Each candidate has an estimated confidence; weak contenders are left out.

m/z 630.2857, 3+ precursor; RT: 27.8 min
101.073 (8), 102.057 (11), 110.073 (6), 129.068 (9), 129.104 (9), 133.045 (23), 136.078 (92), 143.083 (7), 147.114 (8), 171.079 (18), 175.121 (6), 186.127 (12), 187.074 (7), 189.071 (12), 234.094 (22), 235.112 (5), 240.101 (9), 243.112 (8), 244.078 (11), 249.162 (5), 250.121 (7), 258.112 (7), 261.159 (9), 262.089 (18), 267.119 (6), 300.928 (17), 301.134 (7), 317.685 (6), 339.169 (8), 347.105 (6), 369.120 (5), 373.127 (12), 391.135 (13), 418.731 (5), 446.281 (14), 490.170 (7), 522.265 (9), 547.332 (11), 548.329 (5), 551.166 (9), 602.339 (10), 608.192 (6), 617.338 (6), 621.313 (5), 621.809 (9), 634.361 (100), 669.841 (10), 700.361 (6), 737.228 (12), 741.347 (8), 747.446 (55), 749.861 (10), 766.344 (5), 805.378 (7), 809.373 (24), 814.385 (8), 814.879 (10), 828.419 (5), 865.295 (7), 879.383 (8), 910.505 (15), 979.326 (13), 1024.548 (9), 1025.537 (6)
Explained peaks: y1 at 147.114 | y2 at 261.159 | y3 at 446.281 | y4 at 547.332 | y5 at 634.361 | y5 2+ at 317.685 | y6 at 747.446 | y7 at 910.505 | y8 at 1024.548 | y11 2+ at 669.841 | y12 2+ at 749.861 | y13 2+ at 814.385 | b2 at 262.089 | b3 at 391.135 | b4 at 551.166 | b5 at 608.192 | b6 at 737.228 | b7 at 865.295 | b8 at 979.326 | y1-H2O at 129.104 | y5-NH3 at 617.338 | y12-NH3 2+ at 741.347 | y13-H2O 2+ at 805.378 | b2-H2O at 244.078 | b3-H2O at 373.127 | a1 at 133.045 | a2 at 234.094 | internal GE at 187.074 | internal EQ-H2O at 240.101 | internal QN at 243.112 | internal EQ at 258.112 | internal EC[+57.0215]G at 347.105 | imm. Q at 101.073 | imm. E at 102.057 | imm. Y at 136.078
Hits:
  C[+57.0215]TEC[+57.0215]GEQNYISTK[+57.0215]NK (0.90)
Calculated monoisotopic mass: 1887.8091 Da
Precursor mass error: +13.8 ppm
Matched intensity: 70%
Bond coverage: 13 of 14
Protein: Large ribosomal subunit protein bL33 (rpmG, A0A1D2L7K7)
Species: Brochothrix thermosphacta
Neutral mass: 1887.835 Da
Residues whose order the peaks leave open: C1-T2

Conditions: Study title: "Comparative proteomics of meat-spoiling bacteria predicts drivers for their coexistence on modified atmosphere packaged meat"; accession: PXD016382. Sample conditions: material: bacterial cells; medium: meat simulation medium; time: exponential growth phase. The protease here was trypsin. Fragment spectra were generated by HCD and measured on Q Exactive HF-X.